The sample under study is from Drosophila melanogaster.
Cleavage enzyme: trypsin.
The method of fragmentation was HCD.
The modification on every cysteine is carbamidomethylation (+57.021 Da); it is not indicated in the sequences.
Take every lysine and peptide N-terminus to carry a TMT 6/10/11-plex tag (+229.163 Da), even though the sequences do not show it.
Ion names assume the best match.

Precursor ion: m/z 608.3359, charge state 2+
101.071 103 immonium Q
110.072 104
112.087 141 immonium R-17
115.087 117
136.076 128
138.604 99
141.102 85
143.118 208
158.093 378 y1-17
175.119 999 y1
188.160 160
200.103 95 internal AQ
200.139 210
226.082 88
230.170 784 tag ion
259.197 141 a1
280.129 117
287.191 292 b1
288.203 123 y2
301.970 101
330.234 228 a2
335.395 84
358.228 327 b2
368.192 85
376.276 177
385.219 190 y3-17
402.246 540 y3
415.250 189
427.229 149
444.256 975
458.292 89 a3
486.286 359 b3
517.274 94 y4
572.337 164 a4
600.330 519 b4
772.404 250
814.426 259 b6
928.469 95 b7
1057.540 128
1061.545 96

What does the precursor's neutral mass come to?
The value is 1214.657 Da, the product of (m/z − 1.00728) and 2.

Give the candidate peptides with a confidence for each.
GAQNVDNLR, probability 0.99

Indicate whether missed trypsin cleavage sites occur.
The peptide contains none.